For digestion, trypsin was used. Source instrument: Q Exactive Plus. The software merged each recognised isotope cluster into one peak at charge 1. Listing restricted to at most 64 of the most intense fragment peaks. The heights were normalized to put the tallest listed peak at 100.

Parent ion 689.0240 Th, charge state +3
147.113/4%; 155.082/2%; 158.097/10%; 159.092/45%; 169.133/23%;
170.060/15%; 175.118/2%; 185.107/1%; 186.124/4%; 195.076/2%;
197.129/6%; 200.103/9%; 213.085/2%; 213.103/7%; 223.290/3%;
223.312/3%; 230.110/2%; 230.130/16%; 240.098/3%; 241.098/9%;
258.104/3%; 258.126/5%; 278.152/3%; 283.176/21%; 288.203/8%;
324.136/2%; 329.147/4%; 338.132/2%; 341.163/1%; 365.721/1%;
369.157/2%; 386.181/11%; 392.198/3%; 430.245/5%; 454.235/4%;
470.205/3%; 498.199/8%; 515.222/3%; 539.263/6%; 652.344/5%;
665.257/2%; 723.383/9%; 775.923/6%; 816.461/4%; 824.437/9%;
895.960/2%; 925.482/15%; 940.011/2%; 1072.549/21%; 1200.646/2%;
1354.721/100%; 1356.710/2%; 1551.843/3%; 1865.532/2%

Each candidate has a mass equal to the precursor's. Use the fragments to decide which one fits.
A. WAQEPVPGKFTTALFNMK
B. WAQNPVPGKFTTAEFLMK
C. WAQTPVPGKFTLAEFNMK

Answer: A (WAQEPVPGKFTTALFNMK).

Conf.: firm, 99%
Interpreted peaks: y1 at 147.113, int(PG) at 155.082, Imm-W at 159.092, int(PV-CO) at 169.133, int(GK) at 186.124, int(PV) at 197.129, int(AQ) at 200.103, a2 at 230.130, b2 at 258.126, y2 at 278.152, int(PGK) at 283.176, int(AQE) at 329.147, b3-NH3 at 369.157, b3 at 386.181, y3 at 392.198, int(PGKF) at 430.245, y8-H2O++ at 454.235, b4-NH3 at 498.199, b4 at 515.222, y4 at 539.263, y5 at 652.344, y6 at 723.383, y14++ at 775.923, y7 at 824.437, y16-NH3++ at 895.960, y8 at 925.482, y9 at 1072.549, y10 at 1200.646, y12 at 1354.721